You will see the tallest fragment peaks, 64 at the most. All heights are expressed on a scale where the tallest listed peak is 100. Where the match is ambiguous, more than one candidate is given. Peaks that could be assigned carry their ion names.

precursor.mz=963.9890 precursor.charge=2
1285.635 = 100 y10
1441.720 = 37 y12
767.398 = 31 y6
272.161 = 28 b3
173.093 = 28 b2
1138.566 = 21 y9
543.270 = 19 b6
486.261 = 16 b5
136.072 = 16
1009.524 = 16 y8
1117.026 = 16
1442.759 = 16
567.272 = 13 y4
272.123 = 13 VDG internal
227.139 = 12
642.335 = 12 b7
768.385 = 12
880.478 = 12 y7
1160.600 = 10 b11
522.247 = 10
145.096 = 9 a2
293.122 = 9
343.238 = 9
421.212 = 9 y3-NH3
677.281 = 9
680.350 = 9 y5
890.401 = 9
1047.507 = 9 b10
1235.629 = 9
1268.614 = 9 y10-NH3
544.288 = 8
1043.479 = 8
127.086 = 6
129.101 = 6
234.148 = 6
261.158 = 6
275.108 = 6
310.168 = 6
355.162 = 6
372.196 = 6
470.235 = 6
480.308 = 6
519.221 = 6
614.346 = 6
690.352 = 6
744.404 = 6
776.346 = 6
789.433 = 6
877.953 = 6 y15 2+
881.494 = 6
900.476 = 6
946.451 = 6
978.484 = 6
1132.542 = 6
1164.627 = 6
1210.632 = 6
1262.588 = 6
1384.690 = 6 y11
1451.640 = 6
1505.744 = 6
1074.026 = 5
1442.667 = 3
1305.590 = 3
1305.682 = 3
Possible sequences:
#1 TAVVDGVFEEISLEQYK (99%)
Modifications: none
Formula: C87H135N19O30
Monoisotopic mass: 1925.9622 Da
Share of listed intensity explained: 56%
Cleavages seen: 11 of 16
Measured neutral mass: 1925.963 Da
Order taken from the database: T1-A2, V4-D5, E14-K17

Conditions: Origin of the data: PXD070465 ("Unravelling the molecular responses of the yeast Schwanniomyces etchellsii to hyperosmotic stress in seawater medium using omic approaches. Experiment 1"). Experimental condition: organism: Schwanniomyces etchellsii; strain: CECT 11406; material: yeast cells. The proteins were cleaved with trypsin. Acquired on TripleTOF 6600+.